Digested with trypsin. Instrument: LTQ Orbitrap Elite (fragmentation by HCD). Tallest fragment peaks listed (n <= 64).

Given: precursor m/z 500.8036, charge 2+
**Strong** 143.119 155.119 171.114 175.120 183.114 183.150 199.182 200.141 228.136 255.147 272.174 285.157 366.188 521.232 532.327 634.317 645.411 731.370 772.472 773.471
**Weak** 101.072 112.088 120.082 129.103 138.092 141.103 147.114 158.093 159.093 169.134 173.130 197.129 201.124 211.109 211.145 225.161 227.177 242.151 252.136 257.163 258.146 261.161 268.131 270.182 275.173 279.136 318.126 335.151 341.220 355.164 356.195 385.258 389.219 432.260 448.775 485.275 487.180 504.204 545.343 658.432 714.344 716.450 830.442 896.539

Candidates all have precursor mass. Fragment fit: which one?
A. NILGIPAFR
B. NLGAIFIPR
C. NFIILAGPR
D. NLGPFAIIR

Answer: B
Matching the b and y ions to the spectrum gives 4 for A, 10 for B, 3 for C and 5 for D.

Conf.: 0.99
Peak identities: 175.120 [y1], 272.174 [y2], 385.258 [y3], 532.327 [y4], 645.411 [y5], 716.450 [y6], 773.471 [y7], 228.136 [b2], 285.157 [b3], 356.195 [b4], 158.093 [y1-NH3], 255.147 [y2-NH3], 211.109 [b2-NH3], 268.131 [b3-NH3], 200.141 [a2], 257.163 [a3], 183.150 [internal IP-CO], 211.145 [internal IP], 242.151 [internal LGA], 261.161 [internal IF], 389.219 [internal GAIF], 112.088 [immonium R-NH3], 120.082 [immonium F]
Likely also present: GLVPLWC[Carbamidomethyl]R/2 at m/z 500.78, with 171.114 [b2], 270.182 [b3], 335.151 [y2], 521.232 [y3], 634.317 [y4], 731.370 [y5], 830.442 [y6]